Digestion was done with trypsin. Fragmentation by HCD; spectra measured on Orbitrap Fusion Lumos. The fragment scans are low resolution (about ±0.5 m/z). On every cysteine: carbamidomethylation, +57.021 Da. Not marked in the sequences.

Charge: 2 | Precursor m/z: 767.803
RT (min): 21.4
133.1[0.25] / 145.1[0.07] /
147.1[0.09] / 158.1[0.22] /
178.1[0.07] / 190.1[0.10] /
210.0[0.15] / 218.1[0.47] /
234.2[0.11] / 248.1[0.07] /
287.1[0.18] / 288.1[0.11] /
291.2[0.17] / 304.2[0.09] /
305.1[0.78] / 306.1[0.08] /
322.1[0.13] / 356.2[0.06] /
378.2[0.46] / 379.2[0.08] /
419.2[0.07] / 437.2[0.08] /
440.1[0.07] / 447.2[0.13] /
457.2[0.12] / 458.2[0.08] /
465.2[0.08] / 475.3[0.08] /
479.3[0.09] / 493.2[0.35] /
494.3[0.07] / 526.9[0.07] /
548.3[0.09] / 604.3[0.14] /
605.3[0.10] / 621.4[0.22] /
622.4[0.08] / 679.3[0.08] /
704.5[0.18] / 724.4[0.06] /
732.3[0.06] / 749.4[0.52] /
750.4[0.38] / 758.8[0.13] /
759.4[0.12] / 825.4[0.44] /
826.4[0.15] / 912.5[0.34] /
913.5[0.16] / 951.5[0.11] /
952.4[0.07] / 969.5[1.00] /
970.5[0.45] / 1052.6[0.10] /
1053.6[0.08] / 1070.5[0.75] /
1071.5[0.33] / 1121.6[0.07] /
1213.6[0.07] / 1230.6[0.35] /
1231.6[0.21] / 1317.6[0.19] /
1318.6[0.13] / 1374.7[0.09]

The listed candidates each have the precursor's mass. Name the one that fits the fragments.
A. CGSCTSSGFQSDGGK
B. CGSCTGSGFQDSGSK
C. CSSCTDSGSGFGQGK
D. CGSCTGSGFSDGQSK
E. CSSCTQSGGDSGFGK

B

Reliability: 0.99
Ions assigned: a1 = 133.1, y1 = 147.1, a2 = 190.1, b2 = 218.1, y2 = 234.2, b3-H2O = 287.1, y3 = 291.2, b3 = 305.1, y4 = 378.2, y4 iso1 = 379.2, a4 = 437.2, b4-H2O = 447.2, b4 = 465.2, y5-H2O = 475.3, y5 = 493.2, y5 iso1 = 494.3, y11-H2O++ = 526.9, b5-H2O = 548.3, y6-NH3 = 604.3, y6 = 621.4, y6 iso1 = 622.4, parent-H2O++ = 758.8, y8 = 825.4, y8 iso1 = 826.4, y9 = 912.5, y9 iso1 = 913.5, y10-H2O = 951.5, y10 = 969.5, y10 iso1 = 970.5, y11-H2O = 1052.6, y11-H2O iso1 = 1053.6, y11 = 1070.5, y11 iso1 = 1071.5, y12-NH3 = 1213.6, y12 = 1230.6, y12 iso1 = 1231.6, y13 = 1317.6, y13 iso1 = 1318.6, y14 = 1374.7